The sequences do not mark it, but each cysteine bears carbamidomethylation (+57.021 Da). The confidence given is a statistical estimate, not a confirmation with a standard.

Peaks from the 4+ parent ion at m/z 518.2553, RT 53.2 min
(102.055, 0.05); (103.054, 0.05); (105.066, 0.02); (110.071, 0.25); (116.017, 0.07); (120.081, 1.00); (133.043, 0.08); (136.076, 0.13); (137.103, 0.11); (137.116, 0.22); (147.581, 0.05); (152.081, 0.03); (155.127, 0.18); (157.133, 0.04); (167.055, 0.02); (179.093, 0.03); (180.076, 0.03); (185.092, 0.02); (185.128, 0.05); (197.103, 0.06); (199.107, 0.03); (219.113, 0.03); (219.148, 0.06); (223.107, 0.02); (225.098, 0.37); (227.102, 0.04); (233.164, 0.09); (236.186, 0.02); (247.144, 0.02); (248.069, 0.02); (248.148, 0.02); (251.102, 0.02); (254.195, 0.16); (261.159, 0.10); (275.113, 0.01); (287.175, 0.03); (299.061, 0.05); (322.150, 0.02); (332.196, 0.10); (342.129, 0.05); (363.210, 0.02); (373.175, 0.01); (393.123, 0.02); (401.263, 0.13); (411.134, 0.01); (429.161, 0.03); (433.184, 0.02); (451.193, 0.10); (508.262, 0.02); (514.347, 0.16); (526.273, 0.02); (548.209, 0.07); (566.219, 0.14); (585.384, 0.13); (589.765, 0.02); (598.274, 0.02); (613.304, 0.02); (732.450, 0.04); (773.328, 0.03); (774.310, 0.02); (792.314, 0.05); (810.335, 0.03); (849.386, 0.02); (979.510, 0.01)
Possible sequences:
  HSPEDPEK[Label:13C(6)15N(2)]YSCFALFVK[Label:13C(6)15N(2)]	99%
Elemental formula: C82[13C]12H136N18[15N]4O28S | Intensity explained: 87% | Bond coverage: 13 of 16 | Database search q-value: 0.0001 | Taxon: Homo sapiens | Neutral mass: 2068.992 Da | Stretches of unproven order: H1-S2, P6-E7, K8-Y9
What each peak is:
(102.055, 0.05) = E immonium; (103.054, 0.05) = n/a; (105.066, 0.02) = n/a; (110.071, 0.25) = H immonium; (116.017, 0.07) = n/a; (120.081, 1.00) = F immonium; (133.043, 0.08) = C(cam) immonium; (136.076, 0.13) = Y immonium; (137.103, 0.11) = n/a; (137.116, 0.22) = y1-H2O; (147.581, 0.05) = n/a; (152.081, 0.03) = n/a; (155.127, 0.18) = y1; (157.133, 0.04) = internal-AL-CO; (167.055, 0.02) = n/a; (179.093, 0.03) = n/a; (180.076, 0.03) = n/a; (185.092, 0.02) = internal-SP; (185.128, 0.05) = internal-AL; (197.103, 0.06) = a2; (199.107, 0.03) = internal-PE-CO; (219.113, 0.03) = internal-FA; (219.148, 0.06) = internal-FV-CO; (223.107, 0.02) = internal-YS-CO; (225.098, 0.37) = b2; (227.102, 0.04) = internal-PE; (233.164, 0.09) = internal-LF-CO; (236.186, 0.02) = y2-H2O; (247.144, 0.02) = internal-FV; (248.069, 0.02) = internal-SC; (248.148, 0.02) = n/a; (251.102, 0.02) = internal-YS; (254.195, 0.16) = y2; (261.159, 0.10) = internal-LF; (275.113, 0.01) = n/a; (287.175, 0.03) = n/a; (299.061, 0.05) = n/a; (322.150, 0.02) = b3; (332.196, 0.10) = internal-FAL; (342.129, 0.05) = internal-PED; (363.210, 0.02) = internal-PEK[Label:13C(6)15N(2)]; (373.175, 0.01) = n/a; (393.123, 0.02) = internal-YSC-H2O; (401.263, 0.13) = y3; (411.134, 0.01) = internal-YSC; (429.161, 0.03) = internal-SPED; (433.184, 0.02) = b4-H2O; (451.193, 0.10) = b4; (508.262, 0.02) = n/a; (514.347, 0.16) = y4; (526.273, 0.02) = internal-PEK[Label:13C(6)15N(2)]Y; (548.209, 0.07) = b5-H2O; (566.219, 0.14) = b5; (585.384, 0.13) = y5; (589.765, 0.02) = b10^2; (598.274, 0.02) = n/a; (613.304, 0.02) = internal-PEK[Label:13C(6)15N(2)]YS; (732.450, 0.04) = y6; (773.328, 0.03) = n/a; (774.310, 0.02) = b7-H2O; (792.314, 0.05) = b7; (810.335, 0.03) = n/a; (849.386, 0.02) = n/a; (979.510, 0.01) = y8

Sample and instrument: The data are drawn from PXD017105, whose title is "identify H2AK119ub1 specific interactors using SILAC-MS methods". The sample material stems from Homo sapiens. SILAC-labelled 293T nuclear extract; pull-down with biotinylated H2A or H2AK119ub1 mononucleosomes on streptavidin beads; light and heavy eluates combined, in-gel digested; nano-LC-MS/MS on Easy nLC 1000 with Q Exactive. enzyme=trypsin. Note that the data were acquired on Q Exactive with HCD fragmentation.